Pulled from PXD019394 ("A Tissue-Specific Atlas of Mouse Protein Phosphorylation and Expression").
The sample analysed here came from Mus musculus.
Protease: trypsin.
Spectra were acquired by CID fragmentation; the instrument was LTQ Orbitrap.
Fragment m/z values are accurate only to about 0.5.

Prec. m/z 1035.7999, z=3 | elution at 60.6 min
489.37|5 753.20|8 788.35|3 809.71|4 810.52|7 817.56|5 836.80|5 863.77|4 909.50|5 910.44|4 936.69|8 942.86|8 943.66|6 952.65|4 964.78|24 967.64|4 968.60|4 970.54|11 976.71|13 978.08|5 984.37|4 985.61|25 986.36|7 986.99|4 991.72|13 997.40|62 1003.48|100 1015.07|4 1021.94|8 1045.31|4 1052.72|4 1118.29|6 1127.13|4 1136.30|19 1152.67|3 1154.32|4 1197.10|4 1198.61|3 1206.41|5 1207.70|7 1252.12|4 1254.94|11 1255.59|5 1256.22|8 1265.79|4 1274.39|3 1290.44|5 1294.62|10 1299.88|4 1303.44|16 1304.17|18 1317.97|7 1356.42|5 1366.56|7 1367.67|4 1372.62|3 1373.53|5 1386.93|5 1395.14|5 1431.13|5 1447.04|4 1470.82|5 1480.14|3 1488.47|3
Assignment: TGSSS(ph)PPGGLSKPGSQLDSMLGS(ph)LQSDLNK
How sure: less likely, 35%
Also possible: TGS(ph)SSPPGGLSKPGSQLDSMLGS(ph)LQSDLNK - less likely, 15%; TGSSS(ph)PPGGLSKPGSQLDS(ph)MLGSLQSDLNK - less likely, 10%; T(ph)GSSSPPGGLSKPGSQLDSMLGS(ph)LQSDLNK - less likely, 10%; anything else - less likely, 30%
Positional isomers that this scan does not fully resolve.
Precursor neutral mass: 3104.378 Da
Peak annotations under the best match:
489.37|5 [y4] 753.20|8 [?] 788.35|3 [?] 809.71|4 [?] 810.52|7 [?] 817.56|5 [y7] 836.80|5 [?] 863.77|4 [?] 909.50|5 [?] 910.44|4 [?] 936.69|8 [?] 942.86|8 [?] 943.66|6 [?] 952.65|4 [?] 964.78|24 [?] 967.64|4 [?] 968.60|4 [?] 970.54|11 [?] 976.71|13 [b20(2+) or y18-H2O(2+)] 978.08|5 [?] 984.37|4 [?] 985.61|25 [y18(2+)] 986.36|7 [?] 986.99|4 [?] 991.72|13 [?] 997.40|62 [?] 1003.48|100 [parent-H3PO4(3+)] 1015.07|4 [?] 1021.94|8 [?] 1045.31|4 [?] 1052.72|4 [?] 1118.29|6 [?] 1127.13|4 [?] 1136.30|19 [?] 1152.67|3 [b24-H3PO4(2+)] 1154.32|4 [?] 1197.10|4 [?] 1198.61|3 [?] 1206.41|5 [?] 1207.70|7 [?] 1252.12|4 [?] 1254.94|11 [y25-H3PO4(2+) or y24(2+)] 1255.59|5 [?] 1256.22|8 [?] 1265.79|4 [b25(2+)] 1274.39|3 [?] 1290.44|5 [b14] 1294.62|10 [y25-H2O(2+)] 1299.88|4 [?] 1303.44|16 [y25(2+)] 1304.17|18 [?] 1317.97|7 [?] 1356.42|5 [?] 1366.56|7 [b27(2+)] 1367.67|4 [?] 1372.62|3 [y12] 1373.53|5 [?] 1386.93|5 [?] 1395.14|5 [?] 1431.13|5 [?] 1447.04|4 [?] 1470.82|5 [?] 1480.14|3 [b29(2+)] 1488.47|3 [?]